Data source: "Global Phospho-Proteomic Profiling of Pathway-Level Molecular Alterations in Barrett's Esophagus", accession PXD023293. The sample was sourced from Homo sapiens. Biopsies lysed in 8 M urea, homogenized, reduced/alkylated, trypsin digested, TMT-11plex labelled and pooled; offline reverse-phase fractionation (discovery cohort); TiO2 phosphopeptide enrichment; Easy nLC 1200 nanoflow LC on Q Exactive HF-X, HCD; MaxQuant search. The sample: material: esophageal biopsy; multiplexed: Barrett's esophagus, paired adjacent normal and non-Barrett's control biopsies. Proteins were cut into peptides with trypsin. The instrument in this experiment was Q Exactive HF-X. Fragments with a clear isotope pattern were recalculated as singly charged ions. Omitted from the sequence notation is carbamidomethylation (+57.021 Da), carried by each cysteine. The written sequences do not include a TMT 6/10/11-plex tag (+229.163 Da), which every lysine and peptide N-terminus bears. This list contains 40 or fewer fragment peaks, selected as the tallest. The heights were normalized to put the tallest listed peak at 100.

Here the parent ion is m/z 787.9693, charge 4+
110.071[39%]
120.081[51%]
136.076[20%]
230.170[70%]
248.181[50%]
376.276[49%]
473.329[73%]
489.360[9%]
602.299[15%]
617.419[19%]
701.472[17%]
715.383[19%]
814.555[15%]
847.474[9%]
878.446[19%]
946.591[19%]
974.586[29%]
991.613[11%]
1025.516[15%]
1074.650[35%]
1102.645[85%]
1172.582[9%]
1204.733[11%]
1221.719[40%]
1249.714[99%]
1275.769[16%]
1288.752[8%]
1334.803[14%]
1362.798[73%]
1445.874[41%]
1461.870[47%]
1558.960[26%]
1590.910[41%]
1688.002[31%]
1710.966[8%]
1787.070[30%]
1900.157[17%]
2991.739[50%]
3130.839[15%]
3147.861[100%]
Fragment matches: 120.081 (Imm-F), 230.170 (whole tag), 376.276 (y1), 489.360 (y2), 617.419 (y3), 701.472 (b2), 814.555 (b3), 847.474 (y5), 946.591 (a4), 974.586 (b4), 1074.650 (a5), 1102.645 (b5), 1204.733 (y6), 1221.719 (a6), 1249.714 (b6), 1275.769 (y7), 1334.803 (a7), 1362.798 (b7), 1445.874 (y9), 1461.870 (b8), 1558.960 (y10), 1590.910 (b9), 1688.002 (y11), 1787.070 (y12), 1900.157 (y13)
Call: KNICQFLVEIGLAKDDQLK
Estimated probability: 99%
Other contenders: -
Formula: C131[13C]16H246N30[15N]4O38S | Error: -0.6 ppm | Matched intensity: 67% | Backbone bonds with an ion: 15 of 18 | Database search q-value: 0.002 | Species: Homo sapiens | Measured neutral mass: 3147.848 Da